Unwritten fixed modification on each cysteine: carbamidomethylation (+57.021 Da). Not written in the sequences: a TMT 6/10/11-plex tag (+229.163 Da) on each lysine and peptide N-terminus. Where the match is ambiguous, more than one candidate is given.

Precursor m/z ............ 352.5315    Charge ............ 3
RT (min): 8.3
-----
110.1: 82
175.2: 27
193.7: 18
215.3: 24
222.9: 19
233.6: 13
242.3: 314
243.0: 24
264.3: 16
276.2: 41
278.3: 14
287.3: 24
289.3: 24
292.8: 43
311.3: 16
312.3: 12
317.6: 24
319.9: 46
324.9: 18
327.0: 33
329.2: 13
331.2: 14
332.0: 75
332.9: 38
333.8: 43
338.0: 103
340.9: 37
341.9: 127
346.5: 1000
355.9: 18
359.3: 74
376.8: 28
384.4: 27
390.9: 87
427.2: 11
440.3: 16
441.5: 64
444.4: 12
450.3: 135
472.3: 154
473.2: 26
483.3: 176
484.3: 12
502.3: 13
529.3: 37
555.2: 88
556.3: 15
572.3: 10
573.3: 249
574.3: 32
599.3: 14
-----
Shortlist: {"EITHGNR": "99%"}
Modifications: only the fixed ones
Chemical formula: C41[13C]4H75N14[15N]O14
Intensity explained: 64%
Bond coverage: 5 of 6
From protein: Large ribosomal subunit protein mL49 (Mrpl49, Q9CQ40)
Protein's organism: Mus musculus
Precursor neutral mass: 1054.573 Da
Marked peaks:
-----
110.1: 82 "imm H"
175.2: 27 "y(1)"
193.7: 18 "?"
215.3: 24 "?"
222.9: 19 "?"
233.6: 13 "?"
242.3: 314 "y(4)^2"
243.0: 24 "?"
264.3: 16 "?"
276.2: 41 "?"
278.3: 14 "?"
287.3: 24 "?"
289.3: 24 "y(2)"
292.8: 43 "y(5)^2"
311.3: 16 "?"
312.3: 12 "?"
317.6: 24 "?"
319.9: 46 "?"
324.9: 18 "?"
327.0: 33 "?"
329.2: 13 "?"
331.2: 14 "?"
332.0: 75 "?"
332.9: 38 "?"
333.8: 43 "?"
338.0: 103 "?"
340.9: 37 "?"
341.9: 127 "?"
346.5: 1000 "precursor-H2O^3"
355.9: 18 "?"
359.3: 74 "b(1)"
376.8: 28 "?"
384.4: 27 "b(5)^2"
390.9: 87 "?"
427.2: 11 "?"
440.3: 16 "?"
441.5: 64 "b(6)^2"
444.4: 12 "?"
450.3: 135 "?"
472.3: 154 "b(2)"
473.2: 26 "b(2) iso1"
483.3: 176 "y(4)"
484.3: 12 "y(4) iso1"
502.3: 13 "?"
529.3: 37 "?"
555.2: 88 "?"
556.3: 15 "?"
572.3: 10 "?"
573.3: 249 "b(3)"
574.3: 32 "b(3) iso1"
599.3: 14 "?"
-----

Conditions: Origin (species): Mus musculus. Protein cleavage by trypsin. The fragments were produced by CID. Low-resolution MS/MS; allow 0.5 m/z on fragment masses.